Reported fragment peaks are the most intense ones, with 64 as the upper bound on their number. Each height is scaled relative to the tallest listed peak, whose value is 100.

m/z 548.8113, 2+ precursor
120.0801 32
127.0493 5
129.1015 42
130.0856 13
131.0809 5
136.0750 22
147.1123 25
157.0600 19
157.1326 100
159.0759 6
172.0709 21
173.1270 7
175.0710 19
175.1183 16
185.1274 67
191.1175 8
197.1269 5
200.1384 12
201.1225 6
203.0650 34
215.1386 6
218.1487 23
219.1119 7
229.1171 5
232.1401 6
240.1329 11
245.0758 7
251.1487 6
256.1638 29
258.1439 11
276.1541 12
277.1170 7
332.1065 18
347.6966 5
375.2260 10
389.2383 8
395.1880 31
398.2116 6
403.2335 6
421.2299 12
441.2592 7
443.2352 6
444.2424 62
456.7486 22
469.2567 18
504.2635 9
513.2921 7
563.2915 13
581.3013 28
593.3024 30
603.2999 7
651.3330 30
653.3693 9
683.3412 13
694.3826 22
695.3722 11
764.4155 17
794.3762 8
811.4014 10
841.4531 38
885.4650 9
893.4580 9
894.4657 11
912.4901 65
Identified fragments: y(1) +K 147.1123, y(2) +A 218.1487, y(4) +PE 444.2424, y(5) +H 581.3013, y(6) +L 694.3826, y(6)++ 347.6966, y(7) +F 841.4531, y(7)++ 421.2299, y(8) +A 912.4901, y(8)++ 456.7486, y(9)++ +L 513.2921, b(2) +AL 185.1274, b(3) +A 256.1638, b(4) +F 403.2335, b(6) +LH 653.3693, y(1)-H2O 129.1015, y(1)-NH3 130.0856, y(2)-H2O 200.1384, y(2)-NH3 201.1225, y(5)-H2O 563.2915, a(2) 157.1326, int(AF-CO) 191.1175, int(AF) 219.1119, int(LH) 251.1487, int(AFLH) 469.2567, immonium F 120.0801
Likeliest peptide: ALAFLHPEAK
Posterior probability: 0.99
Formula: C52H81N13O13
Calculated mass: 1095.6077 Da
Precursor mass error: +0.3 ppm
Bond coverage: 8 of 9
Source protein: Nuclear hormone receptor family member nhr-49 (nhr-49, O45666)
Neutral mass: 1095.608 Da
Residues the ladder does not order: P7-E8

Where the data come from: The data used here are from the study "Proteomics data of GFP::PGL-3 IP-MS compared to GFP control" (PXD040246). The sample analysed here came from Caenorhabditis elegans. Sample details: material: embryos; treatment: heat stress (26 °C); extract: GFP-Trap immunoprecipitation. The peptides result from digestion with trypsin. Spectra were acquired by HCD fragmentation; the instrument was Orbitrap Exploris 480.